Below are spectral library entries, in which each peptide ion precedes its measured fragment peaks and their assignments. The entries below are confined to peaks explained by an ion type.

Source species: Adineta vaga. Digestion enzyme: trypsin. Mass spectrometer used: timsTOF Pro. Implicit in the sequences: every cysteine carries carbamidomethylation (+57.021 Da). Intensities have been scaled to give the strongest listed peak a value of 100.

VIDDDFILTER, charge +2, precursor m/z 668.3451
304.1590  3.6 y2
346.0898  3.5 internal DDD
405.2089  6.1 y3
493.1581  1.9 internal DDDF
501.2627  3.3 y4-NH3
518.2935  39.0 y4
558.2401  3.0 b5
618.8051  3.2 y10++
677.3119  1.8 a6
705.3102  5.8 b6
761.4158  3.0 y6-NH3
778.4456  37.4 y6
893.4724  25.5 y7
1008.4998  25.4 y8
1123.5299  100.0 y9
1236.6063  7.0 y10
1237.6194  7.1 y10 isotope
Match probability: 99%

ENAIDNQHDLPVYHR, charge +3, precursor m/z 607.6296
226.0825  3.4 b2-H2O
297.1191  6.4 b3-H2O
312.1803  3.1 y2
315.1301  5.3 b3
336.1858  4.0 y5++
475.2412  7.5 y3
495.1970  4.6 internal DNQH
574.3104  8.3 y4
582.8011  2.7 y9++
671.3638  46.9 y5
780.3879  1.8 y13-H2O++
780.8810  4.1 y13-NH3++
784.4478  16.2 y6
846.4154  6.8 y14++
899.4724  21.5 y7
1020.4106  2.0 b9-NH3
1036.5348  21.3 y8
1132.4946  4.0 b10-H2O
1278.6351  21.5 y10
1376.6364  16.3 y11-NH3
1393.6624  100.0 y11
1506.7479  40.2 y12
1577.7852  34.6 y13
1691.8248  6.1 y14
Match probability: 99%